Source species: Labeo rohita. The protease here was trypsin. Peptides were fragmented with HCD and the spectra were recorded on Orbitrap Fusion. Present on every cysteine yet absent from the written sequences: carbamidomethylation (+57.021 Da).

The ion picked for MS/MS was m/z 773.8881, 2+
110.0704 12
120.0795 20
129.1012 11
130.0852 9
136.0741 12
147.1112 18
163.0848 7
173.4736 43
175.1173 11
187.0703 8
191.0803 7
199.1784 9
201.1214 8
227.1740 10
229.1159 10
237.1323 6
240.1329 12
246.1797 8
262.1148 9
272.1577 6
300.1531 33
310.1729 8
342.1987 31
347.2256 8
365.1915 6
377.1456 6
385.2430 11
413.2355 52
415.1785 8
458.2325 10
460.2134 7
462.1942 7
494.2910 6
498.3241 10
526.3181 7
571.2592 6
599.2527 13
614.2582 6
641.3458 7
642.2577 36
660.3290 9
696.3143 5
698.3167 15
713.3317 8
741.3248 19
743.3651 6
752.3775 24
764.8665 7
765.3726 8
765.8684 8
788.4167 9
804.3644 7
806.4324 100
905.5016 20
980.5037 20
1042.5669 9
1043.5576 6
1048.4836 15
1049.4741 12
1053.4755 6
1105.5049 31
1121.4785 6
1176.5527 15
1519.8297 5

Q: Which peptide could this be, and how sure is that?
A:
  (carb)-FADQHVPGSAFTVK [strong]

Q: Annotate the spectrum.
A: 147.1112 is y1; 246.1797 is y2; 347.2256 is y3; 494.2910 is y4; 806.4324 is y8; 905.5016 is y9; 1042.5669 is y10; 191.0803 is b1; 262.1148 is b2; 377.1456 is b3; 642.2577 is b5; 741.3248 is b6; 1053.4755 is b10; 129.1012 is y1-H2O; 130.0852 is y1-NH3; 788.4167 is y8-H2O; 163.0848 is a1; 713.3317 is a6; 764.8665 is precursor-H2O²⁺; 765.3726 is precursor-NH3²⁺; 365.1915 is int. QHV; 460.2134 is int. PGSAF; 110.0704 is Imm-H; 120.0795 is Imm-F; 765.8684 is precursor-NH3²⁺+i

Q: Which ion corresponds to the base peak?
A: It is y8 at m/z 806.4324: the last 8 residues (PGSAFTVK), charge 1+.